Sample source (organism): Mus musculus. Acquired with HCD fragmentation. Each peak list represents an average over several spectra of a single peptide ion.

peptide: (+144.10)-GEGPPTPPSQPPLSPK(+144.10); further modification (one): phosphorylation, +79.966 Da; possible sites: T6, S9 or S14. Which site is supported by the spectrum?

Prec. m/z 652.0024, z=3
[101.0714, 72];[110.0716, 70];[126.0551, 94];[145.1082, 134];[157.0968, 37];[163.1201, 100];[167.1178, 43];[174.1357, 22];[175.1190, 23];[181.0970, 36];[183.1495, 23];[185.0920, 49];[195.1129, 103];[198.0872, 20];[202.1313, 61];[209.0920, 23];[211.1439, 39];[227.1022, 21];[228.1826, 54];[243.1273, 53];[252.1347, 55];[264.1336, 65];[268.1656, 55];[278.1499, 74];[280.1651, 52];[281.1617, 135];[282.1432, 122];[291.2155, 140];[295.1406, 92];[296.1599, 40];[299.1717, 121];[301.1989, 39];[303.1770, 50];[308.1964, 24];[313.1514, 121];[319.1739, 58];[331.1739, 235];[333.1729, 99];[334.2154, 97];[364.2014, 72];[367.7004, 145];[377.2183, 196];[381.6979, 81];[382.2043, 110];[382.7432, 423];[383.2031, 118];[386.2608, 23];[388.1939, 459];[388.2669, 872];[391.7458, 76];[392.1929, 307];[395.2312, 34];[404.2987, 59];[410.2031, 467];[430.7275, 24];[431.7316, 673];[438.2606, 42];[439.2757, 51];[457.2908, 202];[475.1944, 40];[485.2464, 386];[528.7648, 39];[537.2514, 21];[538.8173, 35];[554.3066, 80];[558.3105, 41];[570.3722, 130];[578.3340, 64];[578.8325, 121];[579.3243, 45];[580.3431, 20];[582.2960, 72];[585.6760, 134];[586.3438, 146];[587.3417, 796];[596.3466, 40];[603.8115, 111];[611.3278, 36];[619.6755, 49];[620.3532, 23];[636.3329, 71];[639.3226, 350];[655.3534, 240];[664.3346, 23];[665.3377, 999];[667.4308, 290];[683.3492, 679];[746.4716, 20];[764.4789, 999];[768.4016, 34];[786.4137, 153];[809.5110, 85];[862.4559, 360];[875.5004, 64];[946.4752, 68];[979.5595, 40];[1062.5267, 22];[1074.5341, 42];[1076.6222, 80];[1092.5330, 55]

The location is S14: (+144.10)-GEGPPTPPSQPPLS(+79.97)PK(+144.10). The observation of y5(2+) at 383.2031, y6(2+) at 431.7316 and y6 at 862.4559 is consistent with S14 and inconsistent with S9. Ion evidence (y6(2+) at 431.7316, b6 at 683.3492 and y6 at 862.4559) fits S14, not T6.

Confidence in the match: 99%
Peaks accounted for: 101.0714 imm Q | 145.1082 tag ion | 157.0968 internal PS-28 | 167.1178 internal PP-28 | 174.1357 a1 | 183.1495 internal PL-28 | 185.0920 internal PS | 195.1129 internal PP | 202.1313 b1 | 211.1439 internal PL | 252.1347 internal GPP | 264.1336 internal PPS-18 | 278.1499 internal PPT-18 | 282.1432 internal PPS | 291.2155 y1 | 295.1406 internal PSQ-18 | 296.1599 internal PPT | 303.1770 a2 | 308.1964 internal PPL | 313.1514 internal PSQ | 331.1739 b2 | 334.2154 y5-98(2+) | 382.7432 y6-98(2+) | 383.2031 y5(2+) | 388.1939 b3 | 388.2669 y2 | 410.2031 internal PPSQ | 431.7316 y6(2+) | 457.2908 y3-98 | 475.1944 internal PPLS(+79.97) | 485.2464 b4 | 537.2514 y3-18 | 538.8173 y9-98(2+) | 554.3066 a5 | 570.3722 y4-98 | 582.2960 b5 | 587.3417 y10-98(2+) | 636.3329 y10(2+) | 655.3534 a6 | 665.3377 b6-18 | 667.4308 y5-98 | 683.3492 b6 | 764.4789 y6-98 | 862.4559 y6 | 946.4752 b9-18 | 979.5595 y8-98 | 1074.5341 b10-18 | 1076.6222 y9-98 | 1092.5330 b10